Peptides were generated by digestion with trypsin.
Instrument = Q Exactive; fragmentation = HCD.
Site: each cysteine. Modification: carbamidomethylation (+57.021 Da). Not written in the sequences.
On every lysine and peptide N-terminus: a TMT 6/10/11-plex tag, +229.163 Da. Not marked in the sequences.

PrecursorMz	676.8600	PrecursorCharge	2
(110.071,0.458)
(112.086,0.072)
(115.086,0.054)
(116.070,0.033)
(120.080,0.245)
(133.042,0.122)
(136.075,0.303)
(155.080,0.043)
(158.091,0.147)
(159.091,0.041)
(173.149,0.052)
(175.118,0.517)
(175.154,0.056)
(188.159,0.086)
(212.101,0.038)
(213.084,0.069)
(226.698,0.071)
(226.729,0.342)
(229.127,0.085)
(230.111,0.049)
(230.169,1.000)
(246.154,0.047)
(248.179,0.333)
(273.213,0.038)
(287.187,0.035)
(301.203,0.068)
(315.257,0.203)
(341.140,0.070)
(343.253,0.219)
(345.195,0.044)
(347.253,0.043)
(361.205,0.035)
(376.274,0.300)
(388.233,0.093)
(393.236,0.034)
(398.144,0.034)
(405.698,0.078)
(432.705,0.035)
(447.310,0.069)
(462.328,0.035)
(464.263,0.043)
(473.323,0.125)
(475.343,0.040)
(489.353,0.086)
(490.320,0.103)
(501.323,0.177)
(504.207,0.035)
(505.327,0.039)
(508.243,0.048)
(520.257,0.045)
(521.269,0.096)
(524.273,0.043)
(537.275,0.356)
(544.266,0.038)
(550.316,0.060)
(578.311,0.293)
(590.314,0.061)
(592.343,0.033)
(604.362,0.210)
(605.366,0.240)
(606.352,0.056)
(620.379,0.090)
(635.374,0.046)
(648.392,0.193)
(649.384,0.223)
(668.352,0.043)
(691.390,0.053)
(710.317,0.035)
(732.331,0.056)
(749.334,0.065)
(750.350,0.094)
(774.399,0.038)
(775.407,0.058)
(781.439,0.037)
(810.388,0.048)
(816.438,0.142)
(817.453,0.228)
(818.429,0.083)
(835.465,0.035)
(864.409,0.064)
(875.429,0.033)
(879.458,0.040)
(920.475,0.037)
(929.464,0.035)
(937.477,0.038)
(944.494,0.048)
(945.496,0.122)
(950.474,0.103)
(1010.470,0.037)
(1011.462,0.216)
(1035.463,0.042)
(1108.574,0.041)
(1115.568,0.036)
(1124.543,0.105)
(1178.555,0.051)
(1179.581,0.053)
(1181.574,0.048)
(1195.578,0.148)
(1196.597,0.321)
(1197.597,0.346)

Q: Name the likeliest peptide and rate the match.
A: LFNPDQYAR 99%

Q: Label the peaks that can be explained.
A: 230.169 = whole tag; 175.118 = y1; 537.275 = y4; 136.075 = imm. Y; 120.080 = imm. F; 343.253 = b1; 604.362 = b3; 315.257 = a1; 158.091 = y1-NH3; 816.438 = b5; 490.320 = b2; 229.127 = y2-NH3; 112.086 = imm. R-NH3; 341.140 = internal-PDQ; 732.331 = y6-NH3; 944.494 = b6; 246.154 = y2; 520.257 = y4-NH3; 668.352 = prec-NH3^2+; 159.091 = y1-NH3 isotope; 1010.470 = y8; 504.207 = internal-PDQY; 462.328 = a2

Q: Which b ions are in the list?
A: b1, b2, b3, b5 and b6.

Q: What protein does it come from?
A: GDSL esterase/lipase At4g30140 (At4g30140, Q9SZW7), residues 181 to 189; number of other genes with the same peptide: 2.